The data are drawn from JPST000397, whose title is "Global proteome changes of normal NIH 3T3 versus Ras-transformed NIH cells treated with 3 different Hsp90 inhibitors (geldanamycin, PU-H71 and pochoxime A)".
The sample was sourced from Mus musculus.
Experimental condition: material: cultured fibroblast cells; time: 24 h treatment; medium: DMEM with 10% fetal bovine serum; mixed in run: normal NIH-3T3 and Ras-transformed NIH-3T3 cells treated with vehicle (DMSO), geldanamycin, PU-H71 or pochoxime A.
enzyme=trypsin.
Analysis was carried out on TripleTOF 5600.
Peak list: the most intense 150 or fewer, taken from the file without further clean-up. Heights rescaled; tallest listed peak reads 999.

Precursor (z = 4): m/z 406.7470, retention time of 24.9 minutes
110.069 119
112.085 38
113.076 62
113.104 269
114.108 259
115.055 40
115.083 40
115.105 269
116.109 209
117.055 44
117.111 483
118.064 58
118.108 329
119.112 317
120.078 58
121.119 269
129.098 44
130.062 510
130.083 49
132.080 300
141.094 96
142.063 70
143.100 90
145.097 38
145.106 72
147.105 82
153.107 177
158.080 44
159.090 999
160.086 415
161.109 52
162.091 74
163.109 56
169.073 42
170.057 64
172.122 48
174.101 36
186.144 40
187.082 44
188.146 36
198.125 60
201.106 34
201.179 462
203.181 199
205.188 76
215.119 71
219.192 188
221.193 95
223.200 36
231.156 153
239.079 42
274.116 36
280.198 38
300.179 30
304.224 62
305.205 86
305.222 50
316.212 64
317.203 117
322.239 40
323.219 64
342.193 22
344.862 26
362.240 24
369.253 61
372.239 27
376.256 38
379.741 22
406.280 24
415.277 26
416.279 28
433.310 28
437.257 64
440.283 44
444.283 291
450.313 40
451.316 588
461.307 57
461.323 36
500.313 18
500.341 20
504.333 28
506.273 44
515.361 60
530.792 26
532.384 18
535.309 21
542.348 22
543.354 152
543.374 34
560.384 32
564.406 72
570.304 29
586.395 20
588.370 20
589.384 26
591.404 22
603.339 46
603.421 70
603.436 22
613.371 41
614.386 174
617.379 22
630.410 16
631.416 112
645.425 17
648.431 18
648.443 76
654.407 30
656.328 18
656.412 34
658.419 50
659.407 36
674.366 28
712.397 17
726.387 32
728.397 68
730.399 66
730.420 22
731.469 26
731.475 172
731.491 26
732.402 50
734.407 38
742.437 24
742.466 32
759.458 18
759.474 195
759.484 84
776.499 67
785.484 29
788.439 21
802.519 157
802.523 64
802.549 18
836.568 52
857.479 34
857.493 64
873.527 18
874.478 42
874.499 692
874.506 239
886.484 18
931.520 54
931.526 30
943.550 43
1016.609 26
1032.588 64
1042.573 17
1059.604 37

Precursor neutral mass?
The m/z less the proton mass (1.00728), all multiplied by 4, is 1622.959 Da.

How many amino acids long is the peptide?
8 residues in total.

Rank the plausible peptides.
[iTRAQ8plex]-RVAQDWLK[iTRAQ8plex]
Estimated confidence: 0.99

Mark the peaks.
W immonium 159.09, y_1 451.32, reporter 117.11, reporter 118.11, reporter 119.11, reporter 113.10, reporter 115.11, reporter 121.12, reporter 114.11, b_5 874.51, reporter 116.11, b_4 759.47, b_3-NH3 614.39, a_4 731.48, b_1(2+) 231.16, b_2-NH3 543.35, b_3 631.42, y_2 564.41, a_3 603.42, b_3(2+) 316.21, b_1 461.31, R-NH3 immonium 112.09, b_5-NH3 857.48, b_4-NH3 742.47, b_2 560.38, a_1 433.31, b_6(2+) 530.79, a_2 532.38, b_6-H2O 1042.57